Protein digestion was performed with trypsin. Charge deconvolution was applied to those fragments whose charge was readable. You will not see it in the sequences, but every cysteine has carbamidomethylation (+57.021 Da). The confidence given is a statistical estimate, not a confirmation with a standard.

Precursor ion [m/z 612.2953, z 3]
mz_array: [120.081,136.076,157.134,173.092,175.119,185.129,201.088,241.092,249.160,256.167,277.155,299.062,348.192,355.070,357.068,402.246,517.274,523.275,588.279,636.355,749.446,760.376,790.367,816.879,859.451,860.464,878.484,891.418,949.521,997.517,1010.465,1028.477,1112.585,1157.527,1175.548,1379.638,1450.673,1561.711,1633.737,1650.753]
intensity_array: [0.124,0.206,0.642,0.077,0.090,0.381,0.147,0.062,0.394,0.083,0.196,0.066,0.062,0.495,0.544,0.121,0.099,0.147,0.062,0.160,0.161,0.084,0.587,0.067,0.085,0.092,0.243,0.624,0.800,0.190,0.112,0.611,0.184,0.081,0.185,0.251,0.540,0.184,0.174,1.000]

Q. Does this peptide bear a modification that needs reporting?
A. No, nothing to report.

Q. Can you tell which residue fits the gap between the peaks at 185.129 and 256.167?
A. A difference of 71.038 is observed; it matches alanine (A), residue mass 71.037.

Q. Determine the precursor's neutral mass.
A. The m/z less the proton mass (1.00728), all multiplied by 3, is 1833.864 Da.

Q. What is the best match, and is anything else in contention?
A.
* ALAEAGFFHTGTDDQVR (99%)

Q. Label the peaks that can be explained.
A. 120.081 (F immonium) | 157.134 (a2) | 173.092 (AE-CO internal) | 175.119 (y1) | 185.129 (b2) | 201.088 (AE internal) | 256.167 (b3) | 402.246 (y3) | 517.274 (y4) | 588.279 (y10²⁺) | 790.367 (y7) | 816.879 (y15-H2O²⁺) | 891.418 (y8) | 1010.465 (y9-H2O) | 1028.477 (y9) | 1157.527 (y10-H2O) | 1175.548 (y10) | 1379.638 (y12) | 1450.673 (y13) | 1633.737 (y15-NH3) | 1650.753 (y15)

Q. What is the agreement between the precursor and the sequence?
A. We calculate m/z 612.2955, so the error is -0.3 ppm.